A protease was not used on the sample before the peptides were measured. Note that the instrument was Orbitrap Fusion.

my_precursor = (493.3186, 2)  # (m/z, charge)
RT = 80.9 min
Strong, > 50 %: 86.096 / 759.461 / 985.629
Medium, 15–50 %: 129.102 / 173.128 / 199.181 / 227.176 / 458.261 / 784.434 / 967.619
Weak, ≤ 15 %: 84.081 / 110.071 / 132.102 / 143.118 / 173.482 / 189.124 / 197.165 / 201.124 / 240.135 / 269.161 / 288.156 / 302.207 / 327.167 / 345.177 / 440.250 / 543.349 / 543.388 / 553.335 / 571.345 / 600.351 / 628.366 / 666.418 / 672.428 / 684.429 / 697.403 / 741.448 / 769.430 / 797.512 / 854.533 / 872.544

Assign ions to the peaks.
132.102 y1 +L, 189.124 y2 +G, 302.207 y3 +L, 543.388 y5 +KI, 672.428 y6 +E, 759.461 y7 +S, 872.544 y8 +L, 227.176 b2 +LL, 571.345 b5 +SEK, 684.429 b6 +I, 797.512 b7 +L, 854.533 b8 +G, 741.448 y7-H2O, 553.335 b5-H2O, 666.418 b6-H2O, 199.181 a2, 543.349 a5, 985.629 p, 173.128 int. LS-CO, 201.124 int. LS, 327.167 int. SEK-H2O, 345.177 int. SEK, 458.261 int. LSEK, 84.081 imm(K-NH3), 86.096 imm(L/I)

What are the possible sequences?
LLSEKILGL
Est. probability: 99%

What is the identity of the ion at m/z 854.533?
Peak at m/z 854.533, assigned b8: the first 8 residues (LLSEKILG), charge 1+.